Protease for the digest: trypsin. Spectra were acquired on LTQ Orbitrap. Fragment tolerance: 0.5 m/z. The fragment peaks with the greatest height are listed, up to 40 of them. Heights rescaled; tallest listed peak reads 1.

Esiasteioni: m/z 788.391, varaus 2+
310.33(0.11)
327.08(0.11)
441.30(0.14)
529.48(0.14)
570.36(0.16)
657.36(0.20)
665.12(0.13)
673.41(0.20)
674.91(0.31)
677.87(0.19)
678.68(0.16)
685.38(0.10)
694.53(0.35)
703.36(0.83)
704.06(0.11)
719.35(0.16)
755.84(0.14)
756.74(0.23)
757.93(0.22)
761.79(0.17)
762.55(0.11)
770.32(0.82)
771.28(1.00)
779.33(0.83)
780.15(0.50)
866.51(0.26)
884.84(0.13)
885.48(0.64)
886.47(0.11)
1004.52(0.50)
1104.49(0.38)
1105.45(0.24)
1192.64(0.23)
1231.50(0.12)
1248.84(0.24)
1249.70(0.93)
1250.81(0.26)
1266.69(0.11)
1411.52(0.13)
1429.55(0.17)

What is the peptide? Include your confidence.
1) AVGVGSTLNNSEMYK(+6), very high, 99%

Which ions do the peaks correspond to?
327.08 = b4 | 674.91 = y12++ | 685.38 = b8 | 694.53 = y13-H2O++ | 703.36 = y13++ | 779.33 = prec-H2O++ | 1004.52 = y8 | 1192.64 = y10 | 1249.70 = y11 | 1250.81 = y11 13C